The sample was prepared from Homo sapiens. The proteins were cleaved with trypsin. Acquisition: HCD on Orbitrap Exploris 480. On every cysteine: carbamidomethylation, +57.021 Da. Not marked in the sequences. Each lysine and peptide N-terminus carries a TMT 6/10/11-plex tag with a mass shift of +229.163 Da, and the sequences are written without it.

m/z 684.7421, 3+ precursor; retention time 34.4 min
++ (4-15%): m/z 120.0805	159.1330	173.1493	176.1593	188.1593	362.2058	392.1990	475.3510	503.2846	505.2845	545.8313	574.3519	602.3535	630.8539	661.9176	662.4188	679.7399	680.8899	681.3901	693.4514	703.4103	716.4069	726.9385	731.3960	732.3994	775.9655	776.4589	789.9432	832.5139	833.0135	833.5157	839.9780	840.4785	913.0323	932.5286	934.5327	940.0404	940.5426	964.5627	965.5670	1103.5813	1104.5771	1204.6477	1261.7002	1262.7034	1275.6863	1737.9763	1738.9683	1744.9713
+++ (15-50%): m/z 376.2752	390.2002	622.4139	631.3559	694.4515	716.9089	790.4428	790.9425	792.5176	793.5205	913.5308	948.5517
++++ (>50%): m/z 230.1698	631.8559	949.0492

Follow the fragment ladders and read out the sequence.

Neutral precursor mass: 2051.204 Da, from m/z 684.7421 at charge 3+.

y series from the C-terminal end, starting value H2O + H+ (19.018):
y1 376.2752: +357.2574 = K(+229.16)
y3 622.4139: +246.1387 = a mass that would fit F + V
y4 693.4514: +71.0375 = A
y5 792.5176: +99.0662 = V
y7 964.5627: +172.0451 = a mass that would fit D + G
From the end of the y ladder to the whole peptide (MH+): 1087.65 = a gap, not read here

b series read N-terminus first; origin at a proton (1.007):
b1 390.2002: +389.1929 = C(+57.02) with the terminal +229.16
b2 503.2846: +113.0844 = L/I
b3 602.3535: +99.0689 = V
b4 731.3960: +129.0425 = E

Given the precursor mass, the b ion at 731.3960 and the y ion at 964.5627 break bonds that are 357.26 apart: K(+229.16)

Combined: CLVEK[172.0451]VA[246.1387]K. These steps give only the mass of each gap. Leu and Ile weigh the same, so both are written L.

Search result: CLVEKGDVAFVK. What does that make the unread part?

GD accounts for the 172.0451 gap (calc. 172.048).
FV accounts for the 246.1387 gap (calc. 246.137).
The peptide's calculated mass is 2051.206 Da.

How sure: confident, 99%
Fragment ions: immonium F at 120.0805, cleaved tag at 230.1698, a(1) at 362.2058, y(1) at 376.2752, b(1) at 390.2002, b(2) at 503.2846, b(3) at 602.3535, y(3) at 622.4139, b(7)++ at 630.8539, y(4) at 693.4514, b(4) at 731.3960, y(5) at 792.5176, y(7) at 964.5627